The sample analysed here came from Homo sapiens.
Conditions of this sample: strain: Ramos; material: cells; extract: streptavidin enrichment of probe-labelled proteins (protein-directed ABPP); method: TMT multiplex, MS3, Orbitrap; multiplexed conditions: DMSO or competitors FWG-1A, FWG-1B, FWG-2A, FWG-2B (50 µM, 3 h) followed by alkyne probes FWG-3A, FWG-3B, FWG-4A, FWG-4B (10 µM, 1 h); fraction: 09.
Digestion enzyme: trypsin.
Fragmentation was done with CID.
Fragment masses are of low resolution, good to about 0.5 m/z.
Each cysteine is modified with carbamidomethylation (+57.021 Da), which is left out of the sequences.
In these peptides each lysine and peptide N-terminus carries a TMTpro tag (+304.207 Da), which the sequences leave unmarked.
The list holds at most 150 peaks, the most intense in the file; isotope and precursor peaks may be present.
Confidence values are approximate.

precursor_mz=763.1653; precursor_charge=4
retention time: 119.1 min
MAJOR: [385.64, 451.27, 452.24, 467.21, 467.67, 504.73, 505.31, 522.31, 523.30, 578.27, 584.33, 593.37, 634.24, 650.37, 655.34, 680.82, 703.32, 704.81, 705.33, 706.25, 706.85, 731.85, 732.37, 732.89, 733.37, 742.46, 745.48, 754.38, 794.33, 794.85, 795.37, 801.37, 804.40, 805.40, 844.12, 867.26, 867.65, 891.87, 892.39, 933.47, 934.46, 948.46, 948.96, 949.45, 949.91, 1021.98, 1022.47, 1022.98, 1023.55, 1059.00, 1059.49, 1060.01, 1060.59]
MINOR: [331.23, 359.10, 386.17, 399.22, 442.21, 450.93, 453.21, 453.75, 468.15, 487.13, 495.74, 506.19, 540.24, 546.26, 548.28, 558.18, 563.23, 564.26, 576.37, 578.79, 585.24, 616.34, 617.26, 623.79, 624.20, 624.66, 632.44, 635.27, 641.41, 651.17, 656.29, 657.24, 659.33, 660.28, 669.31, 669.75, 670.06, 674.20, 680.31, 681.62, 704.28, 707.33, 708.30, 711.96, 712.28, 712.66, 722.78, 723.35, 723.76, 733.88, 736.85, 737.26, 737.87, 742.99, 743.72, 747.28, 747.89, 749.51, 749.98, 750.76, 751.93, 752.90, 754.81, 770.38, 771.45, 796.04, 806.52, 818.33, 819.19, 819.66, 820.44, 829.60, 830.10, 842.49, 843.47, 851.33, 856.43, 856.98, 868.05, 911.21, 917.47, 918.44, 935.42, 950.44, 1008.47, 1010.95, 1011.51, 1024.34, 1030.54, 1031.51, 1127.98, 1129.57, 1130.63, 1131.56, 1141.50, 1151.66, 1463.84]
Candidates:
* HAAWYPSEILDPHVVLLTSDNVIR, probability 90%
PTMs: only the fixed ones
Mass error: -1.2 ppm
Matched intensity: 21%
Cleavages seen: 11 of 23
Source protein: Nuclear pore complex protein Nup88 (NUP88, Q99567)
Observed mass: 3048.632 Da
Stretches of unproven order: P6-L10, P12-V14, V15-L16, D20-R24
Peak labels: {"385.64": "b4++", "442.21": "b1", "467.21": "b5++", "584.33": "b3", "585.24": "b3 iso1", "616.34": "y5", "703.32": "y6", "704.28": "y6 iso1", "732.37": "y13++", "736.85": "b10++", "742.46": "a4", "770.38": "b4", "794.85": "b11++", "804.40": "y7", "917.47": "y8", "918.44": "y8 iso1", "933.47": "b5", "934.46": "b5 iso1", "1059.49": "y19++", "1129.57": "y10", "1130.63": "y10 iso1"}